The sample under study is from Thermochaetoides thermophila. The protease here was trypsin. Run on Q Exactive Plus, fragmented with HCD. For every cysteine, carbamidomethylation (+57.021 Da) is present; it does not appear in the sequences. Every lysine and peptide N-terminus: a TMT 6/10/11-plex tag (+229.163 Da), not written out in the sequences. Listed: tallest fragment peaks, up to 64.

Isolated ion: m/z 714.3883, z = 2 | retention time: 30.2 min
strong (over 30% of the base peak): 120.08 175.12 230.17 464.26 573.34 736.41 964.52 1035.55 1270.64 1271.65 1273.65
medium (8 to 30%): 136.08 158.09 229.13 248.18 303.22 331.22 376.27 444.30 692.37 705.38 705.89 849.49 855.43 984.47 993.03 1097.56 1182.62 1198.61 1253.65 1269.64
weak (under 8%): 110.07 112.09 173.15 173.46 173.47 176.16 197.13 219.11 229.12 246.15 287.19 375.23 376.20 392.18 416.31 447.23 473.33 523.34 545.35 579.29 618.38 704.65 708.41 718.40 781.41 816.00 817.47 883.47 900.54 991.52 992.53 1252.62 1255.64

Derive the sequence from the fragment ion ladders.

Precursor record: m/z 714.3883 | charge 2+ | neutral mass 1426.762 Da.

y series (read from the C-terminus; start 19.018, water plus a proton):
y1 175.12: +156.10 = R
y2 246.15: +71.03 = A
y4 464.26: +218.11 = a gap (could be A + F, in either order)
y5 579.29: +115.03 = D
y6 692.37: +113.08 = L/I
y7 855.43: +163.06 = Y
y8 984.47: +129.04 = E
y9 1097.56: +113.09 = L/I
Taking the last y ion from MH+ leaves 330.21 = T with the terminal +229.16

b ions: N-terminus first, starting mass one proton (1.007):
b1 331.22: +330.21 = T with the terminal +229.16
b2 444.30: +113.08 = L/I
b3 573.34: +129.04 = E
b4 736.41: +163.07 = Y
b5 849.49: +113.08 = L/I
b6 964.52: +115.03 = D
b7 1035.55: +71.03 = A
b8 1182.62: +147.07 = F
b9 1253.65: +71.03 = A
MH+ less water exceeds the last b ion by 156.11, corresponding to R

The match is TLEYLDAFAR (calculated mass 1426.766 Da). Telling L from I takes more than these masses.

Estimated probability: 0.99
Fragment assignments:
- y1, 175.12
- y2, 246.15
- y4, 464.26
- y5, 579.29
- y6, 692.37
- y7, 855.43
- y8, 984.47
- y9, 1097.56
- b1, 331.22
- b2, 444.30
- b3, 573.34
- b4, 736.41
- b5, 849.49
- b6, 964.52
- b7, 1035.55
- b8, 1182.62
- b9, 1253.65
- y1-NH3, 158.09
- y2-NH3, 229.13
- y3-NH3, 376.20
- y4-NH3, 447.23
- a1, 303.22
- a2, 416.31
- a3, 545.35
- a4, 708.41
- prec-H2O++, 705.38
- int. AF, 219.11
- int. LD, 229.12
- int. YLD, 392.18
- immonium R-NH3, 112.09
- immonium F, 120.08
- immonium Y, 136.08
- whole tag, 230.17
- prec-H2O++ M+1, 705.89